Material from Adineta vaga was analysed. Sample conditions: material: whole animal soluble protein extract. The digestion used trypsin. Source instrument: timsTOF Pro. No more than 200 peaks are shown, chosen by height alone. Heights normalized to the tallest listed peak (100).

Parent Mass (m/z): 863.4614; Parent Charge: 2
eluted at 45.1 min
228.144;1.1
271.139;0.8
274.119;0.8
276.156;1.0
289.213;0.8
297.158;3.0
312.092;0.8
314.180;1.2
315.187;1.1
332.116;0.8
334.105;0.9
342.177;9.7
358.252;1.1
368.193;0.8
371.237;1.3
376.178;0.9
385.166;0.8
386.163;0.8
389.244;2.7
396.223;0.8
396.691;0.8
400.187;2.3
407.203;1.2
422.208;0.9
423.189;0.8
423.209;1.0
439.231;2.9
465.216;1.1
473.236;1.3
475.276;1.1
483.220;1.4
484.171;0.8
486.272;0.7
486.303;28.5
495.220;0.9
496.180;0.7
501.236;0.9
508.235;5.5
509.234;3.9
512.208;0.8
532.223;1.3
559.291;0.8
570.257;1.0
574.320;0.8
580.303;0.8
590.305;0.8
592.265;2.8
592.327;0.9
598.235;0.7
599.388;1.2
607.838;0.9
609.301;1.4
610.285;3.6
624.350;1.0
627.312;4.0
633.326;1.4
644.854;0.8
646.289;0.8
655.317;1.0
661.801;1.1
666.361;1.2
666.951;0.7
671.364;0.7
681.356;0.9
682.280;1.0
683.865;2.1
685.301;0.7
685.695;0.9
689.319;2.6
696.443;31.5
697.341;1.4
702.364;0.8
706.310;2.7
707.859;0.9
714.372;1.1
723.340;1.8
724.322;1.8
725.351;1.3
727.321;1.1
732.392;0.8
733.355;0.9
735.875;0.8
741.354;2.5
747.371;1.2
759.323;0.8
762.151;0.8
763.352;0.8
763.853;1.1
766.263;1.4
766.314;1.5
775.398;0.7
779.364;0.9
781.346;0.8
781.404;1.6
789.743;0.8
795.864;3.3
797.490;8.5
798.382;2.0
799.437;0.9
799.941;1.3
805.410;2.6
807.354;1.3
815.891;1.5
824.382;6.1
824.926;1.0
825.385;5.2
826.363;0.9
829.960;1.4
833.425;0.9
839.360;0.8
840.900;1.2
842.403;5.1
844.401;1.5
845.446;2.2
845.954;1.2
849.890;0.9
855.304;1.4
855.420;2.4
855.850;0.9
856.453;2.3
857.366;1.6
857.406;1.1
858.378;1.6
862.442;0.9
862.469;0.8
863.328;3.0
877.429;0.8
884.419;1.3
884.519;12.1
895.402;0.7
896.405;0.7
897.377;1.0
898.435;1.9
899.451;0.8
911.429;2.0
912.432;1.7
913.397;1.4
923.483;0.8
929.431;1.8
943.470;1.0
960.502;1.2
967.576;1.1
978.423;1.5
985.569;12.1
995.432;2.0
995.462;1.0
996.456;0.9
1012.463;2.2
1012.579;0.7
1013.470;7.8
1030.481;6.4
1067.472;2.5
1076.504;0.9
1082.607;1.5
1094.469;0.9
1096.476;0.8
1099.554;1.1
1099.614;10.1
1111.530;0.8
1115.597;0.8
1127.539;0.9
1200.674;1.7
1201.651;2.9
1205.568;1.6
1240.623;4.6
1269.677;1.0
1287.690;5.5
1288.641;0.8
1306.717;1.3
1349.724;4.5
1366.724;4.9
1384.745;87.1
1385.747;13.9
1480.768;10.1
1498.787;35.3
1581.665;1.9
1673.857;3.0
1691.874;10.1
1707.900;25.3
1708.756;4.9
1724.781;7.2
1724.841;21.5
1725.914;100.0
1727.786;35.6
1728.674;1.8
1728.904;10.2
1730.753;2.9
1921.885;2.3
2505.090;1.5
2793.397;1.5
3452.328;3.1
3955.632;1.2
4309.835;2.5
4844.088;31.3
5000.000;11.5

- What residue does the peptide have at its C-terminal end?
  Arginine (R).

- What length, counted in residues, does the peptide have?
  Residues: 17.

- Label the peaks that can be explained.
  y4 = 486.303, y5 = 599.388, y6 = 696.443, y7 = 797.490, y8 = 884.519, y9 = 985.569, y10 = 1099.614, y11 = 1200.674, y12 = 1287.690, y13 = 1384.745, y14 = 1498.787, y15^2 = 799.437, b4 = 342.177, b5 = 439.231, b7 = 627.312, b8 = 741.354, b9 = 842.403, b10 = 929.431, b11 = 1030.481, b12 = 1127.539, b13 = 1240.623, y3-H2O = 371.237, y11-NH3^2 = 592.327, y12-H2O = 1269.677, y13-H2O = 1366.724, y13-H2O^2 = 683.865, y14-H2O = 1480.768, b5-NH3 = 422.208, b7-H2O = 609.301, b7-NH3 = 610.285, b8-H2O = 723.340, b8-NH3 = 724.322, b9-H2O = 824.382, b10-H2O = 911.429, b11-H2O = 1012.463, a4 = 314.180, precursor = 1725.914, int(GVN) = 271.139, int(GVNP) = 368.193, y15^2 iso1 = 799.941, b9-H2O iso1 = 825.385, b10-H2O iso1 = 912.432, y13 iso1 = 1385.747

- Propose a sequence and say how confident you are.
  AGVNPSTNTSTPIPTIR, 0.99

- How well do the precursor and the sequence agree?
  The m/z calculates to 863.4601, so the error is +1.5 ppm.

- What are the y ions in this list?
  y4, y5, y6, y7, y8, y9, y10, y11, y12, y13, y14 and y15.

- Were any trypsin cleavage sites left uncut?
  Missed cleavages: none.